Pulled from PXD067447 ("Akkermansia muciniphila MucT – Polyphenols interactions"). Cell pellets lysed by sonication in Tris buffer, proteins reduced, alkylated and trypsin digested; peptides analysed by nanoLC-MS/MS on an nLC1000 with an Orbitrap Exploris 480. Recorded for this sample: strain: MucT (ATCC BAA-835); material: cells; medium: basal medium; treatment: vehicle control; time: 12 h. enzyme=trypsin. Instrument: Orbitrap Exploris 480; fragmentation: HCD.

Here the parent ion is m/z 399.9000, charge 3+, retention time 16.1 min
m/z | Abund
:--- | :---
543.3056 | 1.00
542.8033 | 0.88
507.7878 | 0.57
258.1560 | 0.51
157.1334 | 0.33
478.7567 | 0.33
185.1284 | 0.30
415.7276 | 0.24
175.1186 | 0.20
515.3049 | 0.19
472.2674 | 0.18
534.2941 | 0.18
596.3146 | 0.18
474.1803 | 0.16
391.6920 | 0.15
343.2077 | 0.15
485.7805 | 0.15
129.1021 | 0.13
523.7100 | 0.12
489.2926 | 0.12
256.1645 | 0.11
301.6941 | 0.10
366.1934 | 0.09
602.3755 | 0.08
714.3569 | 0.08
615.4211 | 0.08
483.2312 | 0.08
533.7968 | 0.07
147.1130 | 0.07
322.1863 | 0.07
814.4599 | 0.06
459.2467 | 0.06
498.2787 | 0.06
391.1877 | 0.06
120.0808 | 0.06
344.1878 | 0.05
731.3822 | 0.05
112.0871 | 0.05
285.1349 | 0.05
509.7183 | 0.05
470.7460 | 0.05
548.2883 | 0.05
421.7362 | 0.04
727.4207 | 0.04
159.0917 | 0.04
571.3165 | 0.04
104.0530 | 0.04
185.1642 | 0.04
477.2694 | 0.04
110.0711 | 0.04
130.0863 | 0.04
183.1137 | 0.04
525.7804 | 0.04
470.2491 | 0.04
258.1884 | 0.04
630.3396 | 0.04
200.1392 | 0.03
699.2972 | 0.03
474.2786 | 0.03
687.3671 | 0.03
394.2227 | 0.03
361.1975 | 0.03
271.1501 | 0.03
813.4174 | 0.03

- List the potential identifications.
  LNRPDLWRK (confidence 99%)

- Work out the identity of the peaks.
  R-NH3 immonium (112.0871), y1-H2O (129.1021), y1-NH3 (130.0863), y1 (147.1130), W immonium (159.0917), a2 (200.1392), y4 2+ (301.6941), parent-NH3 3+ (394.2227), y3-NH3 (472.2674), y7-NH3 2+ (477.2694), internal NRPD (483.2312), y7 2+ (485.7805), y3 (489.2926), y8-H2O 2+ (533.7968), y8-NH3 2+ (534.2941), y8 2+ (542.8033), y8 2+ M+1 (543.3056), b5 (596.3146), y4 (602.3755), y6 (814.4599)

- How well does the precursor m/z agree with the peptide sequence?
  The theoretical m/z is 399.8999, which gives an error of +0.3 ppm.

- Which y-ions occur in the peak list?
  y1, y3, y4, y6, y7 and y8.

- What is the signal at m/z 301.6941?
  You are looking at y4 2+ at m/z 301.6941, which corresponds to the last 4 residues (LWRK), charge 2+.